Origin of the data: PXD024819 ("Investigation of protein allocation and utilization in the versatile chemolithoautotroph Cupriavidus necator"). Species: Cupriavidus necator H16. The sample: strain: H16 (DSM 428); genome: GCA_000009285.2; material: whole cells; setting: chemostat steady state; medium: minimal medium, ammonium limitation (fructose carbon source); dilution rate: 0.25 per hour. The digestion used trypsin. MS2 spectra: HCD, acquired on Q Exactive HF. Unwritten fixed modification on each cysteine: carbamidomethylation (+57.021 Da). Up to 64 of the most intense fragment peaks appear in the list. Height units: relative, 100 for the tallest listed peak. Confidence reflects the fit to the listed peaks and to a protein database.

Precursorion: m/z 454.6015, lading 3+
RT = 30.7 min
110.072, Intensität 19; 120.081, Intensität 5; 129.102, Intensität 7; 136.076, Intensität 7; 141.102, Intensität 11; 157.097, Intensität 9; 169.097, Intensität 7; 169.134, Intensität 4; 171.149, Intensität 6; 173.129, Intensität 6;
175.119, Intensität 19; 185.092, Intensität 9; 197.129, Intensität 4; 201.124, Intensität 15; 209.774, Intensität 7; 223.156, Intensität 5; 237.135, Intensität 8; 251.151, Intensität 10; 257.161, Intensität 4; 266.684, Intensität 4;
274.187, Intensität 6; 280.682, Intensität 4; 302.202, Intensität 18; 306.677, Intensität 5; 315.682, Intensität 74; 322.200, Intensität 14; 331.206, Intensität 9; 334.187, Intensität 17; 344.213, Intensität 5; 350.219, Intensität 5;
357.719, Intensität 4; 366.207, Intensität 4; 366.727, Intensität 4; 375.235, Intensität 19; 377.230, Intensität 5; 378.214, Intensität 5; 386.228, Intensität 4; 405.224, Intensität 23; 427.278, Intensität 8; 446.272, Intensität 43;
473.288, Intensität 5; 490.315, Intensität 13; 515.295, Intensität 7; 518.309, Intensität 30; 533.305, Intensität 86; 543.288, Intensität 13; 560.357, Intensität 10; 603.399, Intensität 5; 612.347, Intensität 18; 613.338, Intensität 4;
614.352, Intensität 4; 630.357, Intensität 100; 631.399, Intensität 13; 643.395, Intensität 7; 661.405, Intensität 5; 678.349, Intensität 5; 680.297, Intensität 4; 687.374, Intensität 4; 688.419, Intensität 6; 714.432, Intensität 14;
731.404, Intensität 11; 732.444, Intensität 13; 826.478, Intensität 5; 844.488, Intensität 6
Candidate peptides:
1. APVHILTPSATVR	secure
Calculated monoisotopic mass: 1360.7827 Da
Precursor mass error: -0.0 ppm
Explained intensity: 81%
Backbone bonds with an ion: 10 of 12
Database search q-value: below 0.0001
Neutral mass: 1360.783 Da
Order not fixed by the main ion series: A1-P2, V3-H4
What each peak is:
- y1, 175.119
- y2, 274.187
- y3, 375.235
- y4, 446.272
- y5, 533.305
- y6, 630.357
- y6++, 315.682
- y7, 731.404
- y7++, 366.207
- y8, 844.488
- b2, 169.097
- b4, 405.224
- b5, 518.309
- b6, 631.399
- b7, 732.444
- b7++, 366.727
- y2-NH3, 257.161
- y5-H2O, 515.295
- y6-H2O, 612.347
- y6-H2O++, 306.677
- y8-H2O, 826.478
- b7-H2O, 714.432
- b7-H2O++, 357.719
- a2, 141.102
- a4, 377.230
- a5, 490.315
- a6, 603.399
- int. PS-CO, 157.097
- int. PV-CO, 169.134
- int. TV-CO, 173.129
- int. PS, 185.092
- int. PV, 197.129
- int. TV, 201.124
- int. HI-CO, 223.156
- int. VH, 237.135
- int. HI, 251.151
- int. PVH, 334.187
- int. VHI, 350.219
- int. PVHIL, 560.357
- int. PVHILT, 661.405
- imm H, 110.072